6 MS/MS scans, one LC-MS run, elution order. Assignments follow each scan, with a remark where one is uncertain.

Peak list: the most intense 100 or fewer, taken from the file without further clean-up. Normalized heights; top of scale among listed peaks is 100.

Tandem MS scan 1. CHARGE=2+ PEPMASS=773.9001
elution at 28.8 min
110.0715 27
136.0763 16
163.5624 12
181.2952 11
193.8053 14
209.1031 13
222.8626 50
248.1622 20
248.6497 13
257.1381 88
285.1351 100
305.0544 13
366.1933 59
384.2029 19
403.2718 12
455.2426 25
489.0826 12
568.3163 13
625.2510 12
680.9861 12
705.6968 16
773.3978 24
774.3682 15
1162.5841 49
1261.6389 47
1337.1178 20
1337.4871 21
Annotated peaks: none
First choice: none found
Precursor neutral mass: 1545.786 Da

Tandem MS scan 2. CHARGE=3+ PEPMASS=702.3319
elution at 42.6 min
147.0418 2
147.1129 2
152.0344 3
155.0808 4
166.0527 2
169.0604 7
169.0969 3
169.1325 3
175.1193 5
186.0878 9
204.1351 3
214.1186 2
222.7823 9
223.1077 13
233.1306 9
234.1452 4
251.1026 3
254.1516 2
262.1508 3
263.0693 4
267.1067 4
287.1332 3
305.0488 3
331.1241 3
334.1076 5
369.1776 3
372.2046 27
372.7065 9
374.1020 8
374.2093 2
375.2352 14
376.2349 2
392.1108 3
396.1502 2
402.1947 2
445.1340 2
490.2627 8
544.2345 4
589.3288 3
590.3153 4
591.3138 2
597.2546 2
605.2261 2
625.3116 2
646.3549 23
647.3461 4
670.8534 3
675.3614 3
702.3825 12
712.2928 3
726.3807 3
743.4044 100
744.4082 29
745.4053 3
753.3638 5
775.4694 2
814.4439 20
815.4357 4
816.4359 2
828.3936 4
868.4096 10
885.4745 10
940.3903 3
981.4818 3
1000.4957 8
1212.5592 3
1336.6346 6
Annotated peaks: none
First choice: unassigned
Precursor neutral mass: 2103.974 Da

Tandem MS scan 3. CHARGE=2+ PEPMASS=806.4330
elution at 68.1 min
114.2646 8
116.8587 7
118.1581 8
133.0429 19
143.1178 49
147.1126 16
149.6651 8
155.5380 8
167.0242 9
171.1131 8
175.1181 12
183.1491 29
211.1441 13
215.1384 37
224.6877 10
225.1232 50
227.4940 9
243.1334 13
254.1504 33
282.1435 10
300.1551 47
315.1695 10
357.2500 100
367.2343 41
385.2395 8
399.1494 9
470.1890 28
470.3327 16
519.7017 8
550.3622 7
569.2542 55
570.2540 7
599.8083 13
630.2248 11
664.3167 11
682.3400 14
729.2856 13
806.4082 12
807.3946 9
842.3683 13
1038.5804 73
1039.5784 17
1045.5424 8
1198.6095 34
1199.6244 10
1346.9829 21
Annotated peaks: none
First choice: no peptide assigned
Precursor neutral mass: 1610.851 Da

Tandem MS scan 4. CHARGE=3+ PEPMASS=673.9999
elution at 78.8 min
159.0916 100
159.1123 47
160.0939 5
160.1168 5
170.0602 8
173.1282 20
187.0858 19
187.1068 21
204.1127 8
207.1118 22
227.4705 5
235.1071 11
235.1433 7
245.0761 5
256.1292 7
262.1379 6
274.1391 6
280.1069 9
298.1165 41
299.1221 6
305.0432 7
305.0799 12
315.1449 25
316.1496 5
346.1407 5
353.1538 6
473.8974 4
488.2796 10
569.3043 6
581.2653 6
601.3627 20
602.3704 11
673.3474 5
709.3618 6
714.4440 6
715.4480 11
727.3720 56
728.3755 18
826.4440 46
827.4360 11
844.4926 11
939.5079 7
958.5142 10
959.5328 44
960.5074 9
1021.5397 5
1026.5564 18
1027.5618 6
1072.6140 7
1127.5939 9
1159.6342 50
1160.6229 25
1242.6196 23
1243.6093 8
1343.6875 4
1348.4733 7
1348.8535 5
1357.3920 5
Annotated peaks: none
First choice: unidentified
Precursor neutral mass: 2018.978 Da

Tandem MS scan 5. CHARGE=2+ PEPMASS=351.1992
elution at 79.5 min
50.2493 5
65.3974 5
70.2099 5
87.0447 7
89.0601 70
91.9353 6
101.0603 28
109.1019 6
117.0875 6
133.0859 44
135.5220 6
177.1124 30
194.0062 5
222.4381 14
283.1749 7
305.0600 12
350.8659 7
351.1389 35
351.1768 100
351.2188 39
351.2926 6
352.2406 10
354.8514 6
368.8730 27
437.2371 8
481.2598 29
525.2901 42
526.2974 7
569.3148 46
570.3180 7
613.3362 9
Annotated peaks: none
First choice: unknown
Precursor neutral mass: 700.384 Da

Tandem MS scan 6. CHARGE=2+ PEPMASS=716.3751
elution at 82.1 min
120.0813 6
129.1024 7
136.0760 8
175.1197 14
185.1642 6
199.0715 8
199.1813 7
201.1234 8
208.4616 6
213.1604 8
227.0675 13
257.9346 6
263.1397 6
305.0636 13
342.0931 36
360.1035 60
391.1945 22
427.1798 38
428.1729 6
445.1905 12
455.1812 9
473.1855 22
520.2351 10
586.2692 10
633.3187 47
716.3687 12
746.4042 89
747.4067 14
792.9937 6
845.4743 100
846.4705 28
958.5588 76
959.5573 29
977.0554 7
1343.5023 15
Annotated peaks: y1 175.1197, y3 391.1945, y4 520.2351, y5 633.3187, y6 746.4042, y7 845.4743, y8 958.5588, b3 360.1035, b4 473.1855, b5 586.2692, b2-18 227.0675, b3-18 342.0931, b4-18 455.1812, a4 445.1905, LV-28 internal 185.1642, LV internal 213.1604, y6 13C 747.4067, y7 13C 846.4705, y8 13C 959.5573
First choice: EDDILVLLESER selected as M+1 (90%)
Precursor neutral mass: 1430.736 Da (M+1 peak)
Stretches of unproven order: E1-D3, S10-E11

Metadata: Organism: Sordaria macrospora. Recorded for this sample: genotype: wild type; medium: SWG medium. Proteins were subjected to digestion with trypsin. Recorded with HCD fragmentation (instrument: Q Exactive HF).